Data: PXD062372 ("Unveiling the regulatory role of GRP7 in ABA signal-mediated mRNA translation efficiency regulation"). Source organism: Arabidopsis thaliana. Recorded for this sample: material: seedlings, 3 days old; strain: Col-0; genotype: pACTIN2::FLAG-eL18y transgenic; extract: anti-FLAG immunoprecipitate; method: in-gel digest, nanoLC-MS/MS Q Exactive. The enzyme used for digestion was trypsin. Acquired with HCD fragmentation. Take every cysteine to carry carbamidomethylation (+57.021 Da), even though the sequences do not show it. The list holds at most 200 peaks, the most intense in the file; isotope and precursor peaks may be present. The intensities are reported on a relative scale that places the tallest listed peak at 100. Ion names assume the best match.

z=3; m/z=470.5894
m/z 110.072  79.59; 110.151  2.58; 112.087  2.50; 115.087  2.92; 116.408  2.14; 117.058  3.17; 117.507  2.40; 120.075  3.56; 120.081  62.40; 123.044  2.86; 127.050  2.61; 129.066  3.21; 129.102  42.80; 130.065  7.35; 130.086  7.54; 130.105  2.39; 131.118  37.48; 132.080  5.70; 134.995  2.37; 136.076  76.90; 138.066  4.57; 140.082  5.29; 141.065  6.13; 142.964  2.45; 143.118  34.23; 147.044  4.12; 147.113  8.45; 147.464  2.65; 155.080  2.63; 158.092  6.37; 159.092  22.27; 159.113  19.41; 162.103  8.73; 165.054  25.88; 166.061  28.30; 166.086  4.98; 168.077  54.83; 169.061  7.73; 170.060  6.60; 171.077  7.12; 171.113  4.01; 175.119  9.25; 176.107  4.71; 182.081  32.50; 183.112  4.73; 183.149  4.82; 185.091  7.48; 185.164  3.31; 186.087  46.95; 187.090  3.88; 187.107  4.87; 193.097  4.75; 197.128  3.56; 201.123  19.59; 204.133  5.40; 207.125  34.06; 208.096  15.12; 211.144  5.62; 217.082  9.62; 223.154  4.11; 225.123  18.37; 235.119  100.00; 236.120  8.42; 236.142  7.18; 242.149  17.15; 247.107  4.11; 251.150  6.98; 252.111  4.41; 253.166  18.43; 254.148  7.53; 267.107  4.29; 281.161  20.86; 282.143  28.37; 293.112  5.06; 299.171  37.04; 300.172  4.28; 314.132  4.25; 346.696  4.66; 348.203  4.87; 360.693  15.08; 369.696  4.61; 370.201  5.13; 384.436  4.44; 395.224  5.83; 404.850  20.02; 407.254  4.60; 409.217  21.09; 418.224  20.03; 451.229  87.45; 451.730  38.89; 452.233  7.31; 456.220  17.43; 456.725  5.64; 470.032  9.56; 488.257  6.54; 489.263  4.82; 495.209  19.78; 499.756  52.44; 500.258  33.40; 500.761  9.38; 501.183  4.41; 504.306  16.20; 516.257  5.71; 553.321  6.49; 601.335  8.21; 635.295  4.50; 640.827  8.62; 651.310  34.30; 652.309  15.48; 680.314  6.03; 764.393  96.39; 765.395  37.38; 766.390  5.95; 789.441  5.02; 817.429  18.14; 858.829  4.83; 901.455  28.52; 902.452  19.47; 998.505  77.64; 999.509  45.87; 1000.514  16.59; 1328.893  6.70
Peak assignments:
182.081: y1
495.209: y4
651.310: y5
764.393: y6
901.455: y7
451.229: y7(2+)
998.505: y8
499.756: y8(2+)
242.149: b2
299.171: b3
293.112: y2-H2O
225.123: b2-NH3
281.161: b3-H2O
282.143: b3-NH3
395.224: b4-NH3
143.118: GI-CO internal
158.092: QG-CO internal
171.113: GI internal
183.149: IP-CO internal
185.091: PS internal
186.087: QG internal
207.125: PH-CO internal
211.144: IP internal
217.082: SE internal
223.154: HL-CO internal
235.119: PH internal
251.150: HL internal
348.203: IPH internal
407.254: HLR internal
504.306: PHLR internal
110.072: H immonium
112.087: R-NH3 immonium
136.076: Y immonium
187.090: QG internal isotope
236.120: PH internal isotope
300.172: b3 isotope
451.730: y7(2+) isotope
452.233: y7(2+) 2nd isotope
500.258: y8(2+) isotope
500.761: y8(2+) 2nd isotope
652.309: y5 isotope
765.395: y6 isotope
902.452: y7 isotope
999.509: y8 isotope
1000.514: y8 2nd isotope
Best hit: IQGIPHLRPSEY
Estimated probability: 99%
Modified residues: none | Formula: C64H100N18O18 | Mass error: +0.1 ppm | Precursor neutral mass: 1408.746 Da | Termini: one end was not made by the enzyme | Order not shown by the fragments: I1-Q2, P9-E11